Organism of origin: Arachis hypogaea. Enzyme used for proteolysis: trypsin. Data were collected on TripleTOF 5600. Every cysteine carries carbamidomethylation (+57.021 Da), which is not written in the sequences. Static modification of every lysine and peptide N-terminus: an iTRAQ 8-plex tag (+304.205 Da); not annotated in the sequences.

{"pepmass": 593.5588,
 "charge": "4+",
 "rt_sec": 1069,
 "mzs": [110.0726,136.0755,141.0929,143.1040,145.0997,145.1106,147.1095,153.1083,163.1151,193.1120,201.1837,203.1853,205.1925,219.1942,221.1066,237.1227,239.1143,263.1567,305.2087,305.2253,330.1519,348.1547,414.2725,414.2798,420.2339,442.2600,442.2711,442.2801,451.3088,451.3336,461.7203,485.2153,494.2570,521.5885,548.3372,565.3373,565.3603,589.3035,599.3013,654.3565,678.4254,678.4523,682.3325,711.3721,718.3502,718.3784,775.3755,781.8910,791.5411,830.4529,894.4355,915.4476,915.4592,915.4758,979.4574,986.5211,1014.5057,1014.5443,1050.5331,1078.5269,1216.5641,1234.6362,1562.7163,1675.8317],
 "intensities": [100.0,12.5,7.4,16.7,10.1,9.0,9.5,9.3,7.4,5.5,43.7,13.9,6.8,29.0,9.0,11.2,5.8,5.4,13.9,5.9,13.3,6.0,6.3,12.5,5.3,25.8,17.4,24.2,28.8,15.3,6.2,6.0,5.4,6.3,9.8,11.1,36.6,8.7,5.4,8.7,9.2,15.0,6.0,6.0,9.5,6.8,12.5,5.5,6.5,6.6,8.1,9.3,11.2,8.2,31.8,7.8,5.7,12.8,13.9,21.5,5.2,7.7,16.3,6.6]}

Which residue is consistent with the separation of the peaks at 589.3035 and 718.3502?
The distance between the peaks is 129.0467, which fits the residue mass of glutamate (E), 129.0426.

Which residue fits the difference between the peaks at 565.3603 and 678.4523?
The gap comes to 113.0920. The residue that fits is leucine or isoleucine (L/I), residue mass 113.0841.

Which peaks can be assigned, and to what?
110.07 is Imm-H | 136.08 is Imm-Y | 414.28 is a1 | 442.27 is b1 | 461.72 is b5^2 | 548.34 is y2-NH3 | 565.36 is y2 | 589.30 is b2 | 599.30 is b8-H2O^2 | 678.45 is y3 | 711.37 is b4-CH4SO | 718.35 is b3 | 775.38 is b4 | 791.54 is y4 | 915.46 is b6-CH4SO | 979.46 is b6 | 1050.53 is a7 | 1078.53 is b7 | 1562.72 is b11-H2O | 1675.83 is b12-H2O

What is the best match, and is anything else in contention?
* HM[Oxidation]EGFGVHTYTLLNK [0.99]

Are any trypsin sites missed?
None present.

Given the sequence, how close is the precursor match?
The calculated value is m/z 593.5727, and the resulting error is -23.4 ppm.